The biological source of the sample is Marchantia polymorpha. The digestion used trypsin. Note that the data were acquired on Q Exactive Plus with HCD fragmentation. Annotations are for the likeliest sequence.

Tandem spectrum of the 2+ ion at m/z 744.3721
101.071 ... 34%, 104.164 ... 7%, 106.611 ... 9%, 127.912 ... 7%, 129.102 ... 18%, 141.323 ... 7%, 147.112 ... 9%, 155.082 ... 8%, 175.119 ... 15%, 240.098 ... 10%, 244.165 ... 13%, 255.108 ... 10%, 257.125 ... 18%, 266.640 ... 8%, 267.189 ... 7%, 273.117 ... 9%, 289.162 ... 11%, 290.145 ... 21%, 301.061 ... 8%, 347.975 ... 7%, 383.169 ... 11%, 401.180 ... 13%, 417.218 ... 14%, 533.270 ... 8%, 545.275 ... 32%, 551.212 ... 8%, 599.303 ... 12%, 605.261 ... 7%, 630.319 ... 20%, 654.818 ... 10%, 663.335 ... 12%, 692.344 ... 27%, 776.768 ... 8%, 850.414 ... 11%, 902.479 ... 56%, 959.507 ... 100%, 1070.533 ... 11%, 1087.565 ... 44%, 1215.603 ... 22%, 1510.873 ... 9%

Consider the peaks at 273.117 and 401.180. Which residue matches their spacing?
Observed difference: 128.063. Matching residue: glutamine (Q). Residue mass: 128.059.

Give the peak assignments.
175.119 = y1 | 289.162 = y2 | 417.218 = y3 | 545.275 = y4 | 692.344 = y5 | 902.479 = y7 | 959.507 = y8 | 1087.565 = y9 | 1215.603 = y10 | 273.117 = b3 | 401.180 = b4 | 1070.533 = y9-NH3 | 255.108 = b3-H2O | 383.169 = b4-H2O | 155.082 = int. GP | 257.125 = int. QQ | 101.071 = imm. Q

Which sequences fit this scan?
1) GSQQQGPLFQQNR - 99%

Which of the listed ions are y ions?
y1, y2, y3, y4, y5, y7, y8, y9 and y10.

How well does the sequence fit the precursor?
A theoretical m/z of 744.3711 puts the error at +1.3 ppm.

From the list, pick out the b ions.
b3 and b4.

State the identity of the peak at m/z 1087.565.
The ion y9 gives the peak at m/z 1087.565; it corresponds to the last 9 residues (QGPLFQQNR), charge 1+.